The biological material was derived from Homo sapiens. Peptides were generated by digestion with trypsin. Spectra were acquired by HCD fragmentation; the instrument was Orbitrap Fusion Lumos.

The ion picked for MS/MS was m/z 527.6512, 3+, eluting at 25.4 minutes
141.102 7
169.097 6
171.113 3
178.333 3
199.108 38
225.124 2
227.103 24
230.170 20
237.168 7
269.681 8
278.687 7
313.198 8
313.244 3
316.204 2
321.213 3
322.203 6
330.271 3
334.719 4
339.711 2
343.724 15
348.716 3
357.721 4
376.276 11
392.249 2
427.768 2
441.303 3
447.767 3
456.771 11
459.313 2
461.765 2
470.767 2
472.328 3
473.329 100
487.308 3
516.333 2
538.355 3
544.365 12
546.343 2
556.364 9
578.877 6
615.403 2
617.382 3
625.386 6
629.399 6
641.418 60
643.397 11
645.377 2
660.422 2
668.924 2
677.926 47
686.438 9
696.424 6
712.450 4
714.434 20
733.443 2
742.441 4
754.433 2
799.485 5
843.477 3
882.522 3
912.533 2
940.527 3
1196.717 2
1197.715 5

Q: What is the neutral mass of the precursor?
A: 1579.932 Da, the result of (m/z minus 1.00728) times 3.

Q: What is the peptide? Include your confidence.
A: PEPTK[TMT6plex]SAPAPK[TMT6plex] (99%)

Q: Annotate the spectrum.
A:
mz,ion
141.102,internal-AP-CO
169.097,internal-AP
199.108,a2
227.103,b2
230.170,intact tag
237.168,y2++
321.213,y4++
376.276,y1
441.303,internal-TK[TMT6plex]-H2O
459.313,internal-TK[TMT6plex]
461.765,b7-H2O++
470.767,b7++
473.329,y2
516.333,internal-K[TMT6plex]SA
538.355,internal-PTK[TMT6plex]-H2O
544.365,y3
546.343,internal-TK[TMT6plex]S
556.364,internal-PTK[TMT6plex]
578.877,y7++
617.382,internal-TK[TMT6plex]SA
629.399,y8++
641.418,y4
643.397,internal-PTK[TMT6plex]S
668.924,y9-H2O++
677.926,y9++
712.450,y5
714.434,internal-PTK[TMT6plex]SA
733.443,y10-H2O++
742.441,y10++
799.485,y6
912.533,a7
940.527,b7

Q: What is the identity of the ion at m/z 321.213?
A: The signal at m/z 321.213 corresponds to y4++, namely the last 4 residues (PAPK), charge 2+.

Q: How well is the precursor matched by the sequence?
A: Computed m/z 527.6519, giving -1.4 ppm error.

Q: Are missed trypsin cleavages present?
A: 1, on the C-terminal side of K5.